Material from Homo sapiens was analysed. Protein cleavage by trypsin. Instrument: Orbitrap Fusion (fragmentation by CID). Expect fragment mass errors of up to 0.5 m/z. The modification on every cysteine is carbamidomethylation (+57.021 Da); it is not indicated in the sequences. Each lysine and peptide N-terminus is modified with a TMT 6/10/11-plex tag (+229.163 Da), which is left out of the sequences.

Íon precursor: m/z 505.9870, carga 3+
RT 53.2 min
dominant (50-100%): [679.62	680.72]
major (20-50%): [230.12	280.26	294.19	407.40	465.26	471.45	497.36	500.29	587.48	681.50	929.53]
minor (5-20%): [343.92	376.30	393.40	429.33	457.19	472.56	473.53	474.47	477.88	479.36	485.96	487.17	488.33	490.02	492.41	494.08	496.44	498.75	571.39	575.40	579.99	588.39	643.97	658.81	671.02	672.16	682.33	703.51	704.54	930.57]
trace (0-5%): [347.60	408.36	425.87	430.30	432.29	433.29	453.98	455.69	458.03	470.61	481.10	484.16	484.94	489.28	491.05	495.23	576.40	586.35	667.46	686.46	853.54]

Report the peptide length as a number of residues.
7 residues long.

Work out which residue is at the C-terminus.
Lysine, written K.

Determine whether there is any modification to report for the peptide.
The answer is no.

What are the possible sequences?
KPEQAQK
Estimated probability: 90%

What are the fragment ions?
407.40 b3++, 471.45 b4++, 500.29 prec-H2O+++, 929.53 y6, 294.19 b1++, 587.48 b1, 465.26 y6++, 376.30 y1, 575.40 y3, 703.51 y4, 930.57 y6 iso1, 704.54 y4 iso1, 588.39 b1 iso1, 576.40 y3 iso1, 667.46 b2-NH3, 686.46 y4-NH3

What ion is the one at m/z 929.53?
The signal at m/z 929.53 is annotated y6: the last 6 residues (PEQAQK), charge 1+.

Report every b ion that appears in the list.
b1, b3 and b4.

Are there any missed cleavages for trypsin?
None were missed.